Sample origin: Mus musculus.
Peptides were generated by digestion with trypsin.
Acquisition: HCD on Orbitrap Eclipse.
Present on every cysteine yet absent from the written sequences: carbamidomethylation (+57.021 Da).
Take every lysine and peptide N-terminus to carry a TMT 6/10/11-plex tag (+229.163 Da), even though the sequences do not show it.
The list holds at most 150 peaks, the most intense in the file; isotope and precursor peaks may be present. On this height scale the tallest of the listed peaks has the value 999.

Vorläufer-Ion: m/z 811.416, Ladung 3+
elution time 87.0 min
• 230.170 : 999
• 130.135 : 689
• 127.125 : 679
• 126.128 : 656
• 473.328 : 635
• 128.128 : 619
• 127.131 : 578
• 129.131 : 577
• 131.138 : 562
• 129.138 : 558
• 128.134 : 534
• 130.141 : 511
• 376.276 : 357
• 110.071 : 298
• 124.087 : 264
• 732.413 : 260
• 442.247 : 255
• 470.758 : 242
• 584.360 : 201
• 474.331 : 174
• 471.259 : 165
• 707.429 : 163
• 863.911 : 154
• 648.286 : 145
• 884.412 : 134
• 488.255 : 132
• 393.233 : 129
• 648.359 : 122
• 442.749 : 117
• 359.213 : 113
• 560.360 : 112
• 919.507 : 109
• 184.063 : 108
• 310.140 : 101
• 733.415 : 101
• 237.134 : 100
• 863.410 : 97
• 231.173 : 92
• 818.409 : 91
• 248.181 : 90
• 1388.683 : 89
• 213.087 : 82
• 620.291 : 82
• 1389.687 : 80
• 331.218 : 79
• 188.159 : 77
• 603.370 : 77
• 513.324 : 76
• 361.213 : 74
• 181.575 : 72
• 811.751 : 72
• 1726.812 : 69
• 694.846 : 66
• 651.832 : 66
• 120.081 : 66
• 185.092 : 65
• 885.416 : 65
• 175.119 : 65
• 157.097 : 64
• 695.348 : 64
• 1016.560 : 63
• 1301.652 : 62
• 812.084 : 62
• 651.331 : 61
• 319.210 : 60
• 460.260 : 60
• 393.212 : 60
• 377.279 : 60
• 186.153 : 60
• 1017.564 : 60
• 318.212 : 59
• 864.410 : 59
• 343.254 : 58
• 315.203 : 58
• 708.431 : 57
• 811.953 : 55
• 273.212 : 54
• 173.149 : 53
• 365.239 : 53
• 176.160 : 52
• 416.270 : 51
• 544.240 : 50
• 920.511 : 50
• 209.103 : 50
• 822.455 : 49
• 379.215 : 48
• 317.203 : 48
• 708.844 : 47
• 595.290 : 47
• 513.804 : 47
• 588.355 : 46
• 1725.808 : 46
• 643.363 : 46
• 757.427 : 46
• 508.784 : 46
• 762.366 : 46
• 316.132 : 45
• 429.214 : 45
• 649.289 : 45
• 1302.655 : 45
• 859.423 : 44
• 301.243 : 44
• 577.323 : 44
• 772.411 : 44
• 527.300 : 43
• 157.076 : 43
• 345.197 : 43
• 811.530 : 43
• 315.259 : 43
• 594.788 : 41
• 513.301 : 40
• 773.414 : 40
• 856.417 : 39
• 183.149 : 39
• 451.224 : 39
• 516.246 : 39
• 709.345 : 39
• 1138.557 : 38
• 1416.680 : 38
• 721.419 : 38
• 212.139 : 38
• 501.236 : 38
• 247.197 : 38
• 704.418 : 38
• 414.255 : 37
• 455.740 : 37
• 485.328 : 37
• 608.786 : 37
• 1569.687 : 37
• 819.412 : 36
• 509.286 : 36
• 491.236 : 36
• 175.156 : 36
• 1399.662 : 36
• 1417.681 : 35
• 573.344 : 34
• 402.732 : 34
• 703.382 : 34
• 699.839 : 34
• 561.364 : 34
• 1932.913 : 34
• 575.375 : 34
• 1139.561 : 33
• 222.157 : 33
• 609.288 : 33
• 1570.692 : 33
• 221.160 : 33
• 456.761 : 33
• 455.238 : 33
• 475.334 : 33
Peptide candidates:
1. EECPRPMSISPPDFSPK - 99%
Modified residues: only the fixed ones
Formula: C101[13C]8H172N24[15N]2O32S2
Backbone bonds with an ion: 12 of 16
Protein match: Microtubule-associated protein 1B (Map1b, P14873)
Taxon: Mus musculus
Observed mass: 2431.226 Da
Order not fixed by the main ion series: P4-R5, P6-S8, I9-S10
What each peak is:
| m/z | ion |
|---|---|
| 120.081 | immonium F |
| 126.128 | reporter ion |
| 127.125 | reporter ion |
| 127.131 | reporter ion |
| 128.128 | reporter ion |
| 128.134 | reporter ion |
| 129.131 | reporter ion |
| 129.138 | reporter ion |
| 130.135 | reporter ion |
| 130.141 | reporter ion |
| 131.138 | reporter ion |
| 230.170 | cleaved tag |
| 231.173 | cleaved tag M+1 |
| 310.140 | internal-PPD |
| 316.132 | internal-PMS |
| 331.218 | a1 |
| 359.213 | b1 |
| 376.276 | y1 |
| 377.279 | y1 M+1 |
| 429.214 | internal-PMSI |
| 451.224 | b5^2 |
| 460.260 | y6^2 |
| 473.328 | y2 |
| 474.331 | y2 M+1 |
| 475.334 | y2 M+2 |
| 488.255 | b2 |
| 491.236 | b6-NH3^2 |
| 508.784 | y7^2 |
| 509.286 | y7^2 M+1 |
| 516.246 | internal-PMSIS |
| 544.240 | internal-PPDFS |
| 560.360 | y3 |
| 561.364 | y3 M+1 |
| 608.786 | b8^2 |
| 609.288 | b8^2 M+1 |
| 620.291 | a3 |
| 648.286 | b3 |
| 649.289 | b3 M+1 |
| 699.839 | b10-H2O^2 |
| 707.429 | y4 |
| 708.431 | y4 M+1 |
| 708.844 | b10^2 |
| 709.345 | b10^2 M+1 |
| 822.455 | y5 |
| 863.410 | b13^2 |
| 863.911 | b13^2 M+1 |
| 864.410 | b13^2 M+2 |
| 884.412 | b5-NH3 |
| 885.416 | b5-NH3 M+1 |
| 919.507 | y6 |
| 920.511 | y6 M+1 |
| 1016.560 | y7 |
| 1017.564 | y7 M+1 |
| 1388.683 | a10 |
| 1389.687 | a10 M+1 |
| 1399.662 | b10-NH3 |
| 1416.680 | b10 |
| 1417.681 | b10 M+1 |
| 1725.808 | b13 |
| 1726.812 | b13 M+1 |